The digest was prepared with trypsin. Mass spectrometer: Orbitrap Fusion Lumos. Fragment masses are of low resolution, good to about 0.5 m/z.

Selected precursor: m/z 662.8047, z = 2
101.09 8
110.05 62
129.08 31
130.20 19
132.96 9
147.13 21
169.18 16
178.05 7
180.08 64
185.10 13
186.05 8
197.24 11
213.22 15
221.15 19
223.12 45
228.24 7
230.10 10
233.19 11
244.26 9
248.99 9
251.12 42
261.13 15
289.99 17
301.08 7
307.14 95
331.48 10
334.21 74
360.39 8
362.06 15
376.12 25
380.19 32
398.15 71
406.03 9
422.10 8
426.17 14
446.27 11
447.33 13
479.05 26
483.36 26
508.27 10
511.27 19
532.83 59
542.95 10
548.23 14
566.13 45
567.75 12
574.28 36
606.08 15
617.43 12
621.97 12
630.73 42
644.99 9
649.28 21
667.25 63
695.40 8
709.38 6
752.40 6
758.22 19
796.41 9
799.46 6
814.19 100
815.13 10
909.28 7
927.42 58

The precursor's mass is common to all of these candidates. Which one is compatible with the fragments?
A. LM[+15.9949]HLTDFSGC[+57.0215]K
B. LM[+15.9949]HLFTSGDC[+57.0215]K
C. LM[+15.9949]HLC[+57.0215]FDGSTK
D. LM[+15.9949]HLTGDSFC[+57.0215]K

Choice B (LM[+15.9949]HLFTSGDC[+57.0215]K).

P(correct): 0.99
Matched peaks:
y1 147.13
y2 307.14
y3 422.10
y4 479.05
y5 566.13
y6 667.25
y6 2+ 334.21
y7 814.19
y8 927.42
y9 2+ 532.83
b2 261.13
b3 398.15
b4 511.27
y1-H2O 129.08
y5-H2O 548.23
y6-H2O 649.28
y8-H2O 909.28
a2 233.19
b3-H2O or b6 2+ 380.19
imm. H 110.05
y7 13C 815.13